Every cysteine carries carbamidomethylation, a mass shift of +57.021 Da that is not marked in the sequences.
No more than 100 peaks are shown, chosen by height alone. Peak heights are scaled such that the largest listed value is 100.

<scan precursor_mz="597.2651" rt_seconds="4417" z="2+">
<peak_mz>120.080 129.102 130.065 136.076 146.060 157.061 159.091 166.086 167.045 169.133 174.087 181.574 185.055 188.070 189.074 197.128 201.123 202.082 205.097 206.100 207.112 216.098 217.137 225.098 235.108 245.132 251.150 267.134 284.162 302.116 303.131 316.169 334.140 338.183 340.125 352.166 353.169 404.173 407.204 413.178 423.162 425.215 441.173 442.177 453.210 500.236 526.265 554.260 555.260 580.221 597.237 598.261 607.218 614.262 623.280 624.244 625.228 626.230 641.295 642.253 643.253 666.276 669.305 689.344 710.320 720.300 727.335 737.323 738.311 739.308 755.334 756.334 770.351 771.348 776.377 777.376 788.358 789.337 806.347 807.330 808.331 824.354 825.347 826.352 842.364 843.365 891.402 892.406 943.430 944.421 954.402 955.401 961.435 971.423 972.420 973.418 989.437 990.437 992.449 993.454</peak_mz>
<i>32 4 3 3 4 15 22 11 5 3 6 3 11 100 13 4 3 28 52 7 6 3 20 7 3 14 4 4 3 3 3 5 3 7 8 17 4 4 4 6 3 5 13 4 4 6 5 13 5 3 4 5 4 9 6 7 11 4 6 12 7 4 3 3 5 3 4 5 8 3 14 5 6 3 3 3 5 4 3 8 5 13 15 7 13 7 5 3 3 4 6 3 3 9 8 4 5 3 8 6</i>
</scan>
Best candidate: SNTDSHISFW, near certain
Modified residues: none | Formula: C53H72N14O18 | Calculated monoisotopic mass: 1192.5149 Da | Matched intensity: 56% | Species: Homo sapiens
Annotated peaks:
mz,ion
205.097,y1+
352.166,y2+
689.344,y5+
776.377,y6+
891.402,y7+
992.449,y8+
202.082,b2+
303.131,b3+
642.253,b6+
755.334,b7+
842.364,b8+
989.437,b9+
185.055,b2-NH3+
624.244,b6-H2O+
625.228,b6-NH3+
737.323,b7-H2O+
738.311,b7-NH3+
824.354,b8-H2O+
825.347,b8-NH3+
413.178,b8-NH3++
971.423,b9-H2O+
174.087,a2+
727.335,a7+
961.435,a9+
201.123,internal IS
207.112,internal SF-CO
216.098,internal NT
225.098,internal SH
235.108,internal SF
251.150,internal HI
338.183,internal SHI
340.125,internal DSH
425.215,internal SHIS
441.173,internal TDSH
453.210,internal DSHI
120.080,F immonium
159.091,W immonium
206.100,y1+ 13C
353.169,y2+ 13C
442.177,internal TDSH 13C
626.230,b6-NH3+ 13C
643.253,b6+ 13C
739.308,b7-NH3+ 13C
756.334,b7+ 13C
777.376,y6+ 13C
826.352,b8-NH3+ 13C
843.365,b8+ 13C
892.406,y7+ 13C
972.420,b9-H2O+ 13C
973.418,b9-H2O+ 13C2
990.437,b9+ 13C
993.454,y8+ 13C

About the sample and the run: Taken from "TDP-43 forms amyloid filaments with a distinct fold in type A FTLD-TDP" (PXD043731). In terms of species, the sample is from Homo sapiens. Sarkosyl-insoluble, pronase-treated TDP-43 filaments dissolved in HFIP, reduced, alkylated, chymotrypsin-digested, STAGE-tip fractionated; nanoLC C18 (HSS T3) on Orbitrap Eclipse, DDA HCD MS2. Digest: chymotrypsin. MS instrument: Orbitrap Eclipse | fragmentation: HCD.